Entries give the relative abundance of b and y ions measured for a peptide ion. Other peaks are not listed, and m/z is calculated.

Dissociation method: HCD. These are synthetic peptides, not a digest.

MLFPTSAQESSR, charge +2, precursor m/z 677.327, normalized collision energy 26
175.119	1	y1
245.132	54	b2
349.183	3	y3
392.200	16	b3
433.204	1	y8^2+
478.226	2	y4
481.731	70	y9^2+
555.265	77	y10^2+
606.284	5	y5
611.807	1	y11^2+
677.321	19	y6
677.333	19	b6
764.353	10	y7
865.401	10	y8
962.454	100	y9
1109.522	21	y10
1222.606	2	y11

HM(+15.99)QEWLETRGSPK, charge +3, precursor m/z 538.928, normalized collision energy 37
147.113	17	y1
244.166	60	y2
271.605	2	b4^2+
285.102	42	b2
323.188	39	y6^2+
331.198	7	y3
364.645	7	b5^2+
387.709	7	y7^2+
388.219	8	y4
413.160	14	b3
444.251	7	y8^2+
537.291	14	y9^2+
542.203	73	b4
544.320	9	y5
601.812	9	y10^2+
614.282	2	b9^2+
642.793	4	b10^2+
645.368	46	y6
665.841	14	y11^2+
686.309	32	b11^2+
728.282	32	b5
739.359	14	y12^2+
774.410	100	y7
887.495	64	y8
1073.574	32	y9
1202.616	23	y10

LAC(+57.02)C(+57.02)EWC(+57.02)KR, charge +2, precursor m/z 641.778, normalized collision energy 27
175.119	11	y1
185.128	11	b2
303.214	4	y2
345.159	10	b3
463.245	10	y3
505.190	2	b4
549.718	100	y7^2+
585.236	54	y8^2+
634.232	3	b5
649.324	13	y4
778.366	15	y5
820.312	2	b6
938.397	26	y6
1098.428	26	y7
1169.465	4	y8

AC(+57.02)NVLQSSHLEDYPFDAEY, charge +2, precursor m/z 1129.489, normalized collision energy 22
182.081	1	y1
232.075	4	b2
311.124	5	y2
346.118	6	b3
382.161	4	y3
445.186	13	b4
497.188	4	y4
558.270	8	b5
644.256	2	y5
677.806	3	b12^2+
686.329	6	b6
741.309	100	y6
759.338	5	b13^2+
773.361	2	b7
807.865	6	b14^2+
860.393	1	b8
881.399	6	b15^2+
904.372	16	y7
907.399	1	y15^2+
938.912	24	b16^2+
956.934	1	y16^2+
974.431	32	b17^2+
997.452	3	b9
1019.399	4	y8
1038.952	40	b18^2+
1110.536	6	b10
1148.442	1	y9
1239.579	14	b11
1261.526	1	y10
1354.606	22	b12
1398.585	2	y11
1485.617	3	y12
1517.669	99	b13
1572.649	8	y13
1614.722	2	b14
1700.708	4	y14
1761.790	7	b15
1813.792	4	y15
1876.817	3	b16
1912.860	1	y16
1947.854	3	b17

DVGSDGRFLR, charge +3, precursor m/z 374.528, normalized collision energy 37
175.119	100	y1
215.103	5	b2
218.139	2	y3^2+
288.203	17	y2
324.701	85	y5^2+
382.214	11	y6^2+
425.730	6	y7^2+
435.271	32	y3
454.241	44	y8^2+

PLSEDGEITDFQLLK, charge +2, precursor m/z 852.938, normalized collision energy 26
147.113	42	y1
211.144	100	b2
260.197	26	y2
298.176	40	b3
427.219	23	b4
542.246	27	b5
728.310	13	b7
804.412	19	y14^2+
864.483	54	y7
977.567	40	y8
1163.631	52	y10
1278.658	28	y11
1494.732	76	y13

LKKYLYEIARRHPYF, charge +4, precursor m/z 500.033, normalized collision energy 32
166.086	17	y1
242.186	6	b2
267.176	2	b4^2+
323.718	3	b5^2+
329.150	3	y2
370.281	3	b3
405.250	6	b6^2+
426.202	7	y3
451.235	4	y10^3+
473.754	5	y7^2+
530.296	32	y8^2+
533.345	10	b4
585.982	13	y13^3+
594.817	89	y9^2+
611.349	8	b14^3+
628.681	38	y14^3+
646.429	4	b5
676.349	100	y10^2+
732.891	30	y11^2+
814.423	66	y12^2+
878.470	28	y13^2+

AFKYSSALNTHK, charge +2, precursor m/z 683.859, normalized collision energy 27
147.113	11	y1
219.113	8	b2
284.172	9	y2
347.208	10	b3
510.271	33	b4
574.807	73	y10^2+
597.303	9	b5
648.341	19	y11^2+
770.416	28	y7
857.448	66	y8
1020.511	100	y9
1083.547	9	b10
1148.606	18	y10

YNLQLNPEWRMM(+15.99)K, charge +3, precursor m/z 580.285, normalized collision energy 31
147.113	29	y1
278.114	99	b2
384.188	8	y5^2+
391.198	31	b3
497.236	68	y7^2+
519.256	4	b4
554.257	41	y8^2+
581.290	3	y4
610.799	75	y9^2+
674.829	56	y10^2+
731.371	100	y11^2+
767.369	18	y5
788.392	44	y12^2+
896.412	3	y6
993.464	59	y7
1107.507	19	y8
1220.591	13	y9